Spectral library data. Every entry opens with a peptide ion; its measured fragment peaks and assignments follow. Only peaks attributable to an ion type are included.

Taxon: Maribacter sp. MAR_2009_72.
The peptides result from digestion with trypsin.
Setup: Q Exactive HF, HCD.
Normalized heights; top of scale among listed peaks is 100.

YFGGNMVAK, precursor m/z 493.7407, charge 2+
72.081 | 45 "immonium V"; 84.081 | 12 "immonium K-NH3"; 87.056 | 7 "immonium N"; 104.052 | 3 "immonium M"; 120.081 | 39 "immonium F"; 129.102 | 23 "y1-H2O"; 130.086 | 7 "y1-NH3"; 136.076 | 100 "immonium Y"
147.112 | 13 "y1"; 205.097 | 1 "internal FG"; 218.096 | 5 "internal NM-CO"; 218.150 | 8 "y2"; 229.092 | 4 "internal GGN"; 246.091 | 11 "internal NM"; 262.118 | 3 "internal FGG"; 283.144 | 49 "a2"
311.136 | 4 "b2"; 317.219 | 5 "y3"; 360.134 | 7 "internal GGNM"; 448.252 | 1 "y4"; 484.737 | 6 "precursor-H2O++"; 485.228 | 5 "precursor-NH3++"; 619.315 | 3 "y6"; 676.344 | 38 "y7"
823.407 | 8 "y8"
Est. probability: 0.99